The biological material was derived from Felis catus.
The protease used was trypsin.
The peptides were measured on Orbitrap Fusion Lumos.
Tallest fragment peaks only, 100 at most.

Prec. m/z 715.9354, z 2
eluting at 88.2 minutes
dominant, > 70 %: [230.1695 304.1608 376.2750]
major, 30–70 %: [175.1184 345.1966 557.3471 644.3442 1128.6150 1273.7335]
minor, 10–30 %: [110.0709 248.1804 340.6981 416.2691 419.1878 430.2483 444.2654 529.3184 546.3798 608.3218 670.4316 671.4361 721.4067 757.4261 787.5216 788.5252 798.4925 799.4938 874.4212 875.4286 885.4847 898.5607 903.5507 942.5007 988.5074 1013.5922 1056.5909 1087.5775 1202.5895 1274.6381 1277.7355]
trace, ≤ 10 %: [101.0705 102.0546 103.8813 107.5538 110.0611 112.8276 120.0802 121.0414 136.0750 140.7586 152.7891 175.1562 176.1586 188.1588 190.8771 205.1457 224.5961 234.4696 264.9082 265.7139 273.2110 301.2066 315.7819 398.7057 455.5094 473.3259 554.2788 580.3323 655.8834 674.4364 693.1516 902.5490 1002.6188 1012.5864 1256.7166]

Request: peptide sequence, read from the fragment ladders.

In neutral form, the 2+ precursor at m/z 715.9354 has a mass of 1429.856 Da.

The y ions, taken from the C-terminus, build up from water plus a proton (19.018):
y1 376.2750: +357.2572 = K(+229.16)
y3 546.3798: +170.1048 = a gap consistent with A + V, or G + L/I
y4 674.4364: +128.0566 = Q
y5 787.5216: +113.0852 = L/I
y6 902.5490: +115.0274 = D
Gap from the last y ion to MH+: 528.31 = a gap consistent with L/I + W, after taking off the terminal +229.16

With a proton (1.007) as the starting point, the b ladder from the N-terminus reads:
b1 301.2066: +300.1993 = A with the terminal +229.16
b2 430.2483: +129.0417 = E
b3 529.3184: +99.0701 = V
b4 644.3442: +115.0258 = D
b5 757.4261: +113.0819 = L/I
b6 885.4847: +128.0586 = Q
b7 942.5007: +57.0160 = G
Between the last b ion and the whole peptide (MH+ - H2O): 470.35 = a gap consistent with K(+229.16) + L/I

The complement of y 376.2750 lies 113.10 from b 942.5007: L/I

The matched peptide is (tmt)-AEVDLQGIK(tmt), calculated mass 1429.855 Da. Caveat: nothing in these steps tells L from I.

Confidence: secure, 99%
Labelled peaks: 101.0705 Q immonium, 102.0546 E immonium, 230.1695 cleaved tag, 273.2110 a1, 301.2066 b1, 376.2750 y1, 430.2483 b2, 529.3184 b3, 546.3798 y3, 644.3442 b4, 674.4364 y4, 757.4261 b5, 787.5216 y5, 885.4847 b6, 902.5490 y6, 903.5507 y6+i, 942.5007 b7
Further peaks fit a co-eluting peptide: (tmt)-DVLLQVDDER, 2+, precursor 715.89. Ions: 175.1184 y1, 304.1608 y2, 419.1878 y3, 444.2654 b2, 557.3471 b3, 670.4316 b4, 798.4925 b5, 874.4212 y7, 1012.5864 b7